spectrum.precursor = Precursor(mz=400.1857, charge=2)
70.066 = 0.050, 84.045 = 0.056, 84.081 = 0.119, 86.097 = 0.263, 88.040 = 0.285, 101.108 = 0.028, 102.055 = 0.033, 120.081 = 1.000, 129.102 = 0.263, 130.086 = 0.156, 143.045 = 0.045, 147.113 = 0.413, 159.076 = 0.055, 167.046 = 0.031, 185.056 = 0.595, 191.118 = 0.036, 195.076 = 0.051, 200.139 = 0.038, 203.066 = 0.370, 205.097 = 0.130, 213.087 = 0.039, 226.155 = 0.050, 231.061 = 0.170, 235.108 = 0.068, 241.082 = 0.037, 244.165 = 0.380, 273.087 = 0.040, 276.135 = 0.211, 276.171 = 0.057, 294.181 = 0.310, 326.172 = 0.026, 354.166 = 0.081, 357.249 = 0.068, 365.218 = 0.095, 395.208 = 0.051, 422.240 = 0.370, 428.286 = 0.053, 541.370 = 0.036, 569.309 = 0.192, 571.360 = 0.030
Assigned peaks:
ion	m/z
immonium K-NH3	84.081
a1	88.040
immonium K	101.108
immonium F	120.081
y1-H2O	129.102
y1-NH3	130.086
y1	147.113
a2	203.066
int FG	205.097
b2	231.061
int FGA	276.135
y2-H2O	276.171
y2	294.181
y3	365.218
y4	422.240
y5	569.309
Candidate: DDFGAFK
How sure: almost certain
Molecular formula: C37H50N8O12
Calculated mass: 798.3548 Da
Precursor mass error: +2.5 ppm
Explained intensity: 65%
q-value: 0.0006
Source protein: Calreticulin (crt-1, P27798)
Location: 39-45
Measured neutral mass: 798.357 Da

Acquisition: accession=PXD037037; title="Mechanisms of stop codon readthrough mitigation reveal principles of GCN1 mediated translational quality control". The study's record names Caenorhabditis elegans and Homo sapiens. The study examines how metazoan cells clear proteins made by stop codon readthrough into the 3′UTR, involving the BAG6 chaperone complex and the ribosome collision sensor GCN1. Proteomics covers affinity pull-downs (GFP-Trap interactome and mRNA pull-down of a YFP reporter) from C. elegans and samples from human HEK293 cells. Enzyme: trypsin. Acquired on Q Exactive HF with HCD.